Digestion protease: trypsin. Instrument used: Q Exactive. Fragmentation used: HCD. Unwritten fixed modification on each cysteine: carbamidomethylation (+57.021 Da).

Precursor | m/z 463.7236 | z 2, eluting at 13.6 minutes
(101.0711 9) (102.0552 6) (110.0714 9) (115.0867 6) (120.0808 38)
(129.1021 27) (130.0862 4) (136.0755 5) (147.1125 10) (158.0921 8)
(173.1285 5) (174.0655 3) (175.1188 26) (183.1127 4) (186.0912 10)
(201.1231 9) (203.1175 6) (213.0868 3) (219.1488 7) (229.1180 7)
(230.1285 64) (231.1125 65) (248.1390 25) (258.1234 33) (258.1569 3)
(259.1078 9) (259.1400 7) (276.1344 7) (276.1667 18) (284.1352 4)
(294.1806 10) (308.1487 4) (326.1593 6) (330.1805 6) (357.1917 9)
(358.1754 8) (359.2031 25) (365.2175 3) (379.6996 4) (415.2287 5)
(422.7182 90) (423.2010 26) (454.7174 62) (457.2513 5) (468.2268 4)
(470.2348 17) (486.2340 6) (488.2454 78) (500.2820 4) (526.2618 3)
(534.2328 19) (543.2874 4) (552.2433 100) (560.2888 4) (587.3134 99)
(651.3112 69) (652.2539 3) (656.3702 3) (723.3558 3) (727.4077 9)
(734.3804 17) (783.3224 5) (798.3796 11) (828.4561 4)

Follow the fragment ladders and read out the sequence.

A neutral mass of 925.433 Da follows from the precursor at m/z 463.7236 with charge 2+.

With water plus a proton (19.018) as the starting point, the y ladder from the C-terminus reads:
y1 175.1188: +156.1010 = R
y2 276.1667: +101.0479 = T
y3 423.2010: +147.0343 = M(+15.99)
y4 552.2433: +129.0423 = E
y5 651.3112: +99.0679 = V
y6 798.3796: +147.0684 = F
Mass difference, last y ion to MH+: 128.06 = Q

The matched sequence, QFVEM[Oxidation]TR, has a theoretical mass of 925.433 Da.

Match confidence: high
Marked peaks:
m/z 101.0711: a1
m/z 102.0552: E immonium
m/z 120.0808: F immonium
m/z 158.0921: y1-NH3
m/z 175.1188: y1
m/z 201.1231: internal VE-CO
m/z 229.1180: internal VE
m/z 248.1390: a2
m/z 258.1234: b2-H2O
m/z 258.1569: y2-H2O
m/z 259.1078: b2-NH3
m/z 259.1400: y2-NH3
m/z 276.1344: b2
m/z 276.1667: y2
m/z 326.1593: y5 2+
m/z 357.1917: b3-H2O
m/z 358.1754: b3-NH3
m/z 359.2031: y3-CH4SO
m/z 423.2010: y3
m/z 454.7174: precursor-H2O 2+
m/z 486.2340: b4-H2O
m/z 488.2454: y4-CH4SO
m/z 534.2328: y4-H2O
m/z 552.2433: y4
m/z 587.3134: y5-CH4SO
m/z 651.3112: y5
m/z 734.3804: y6-CH4SO
m/z 798.3796: y6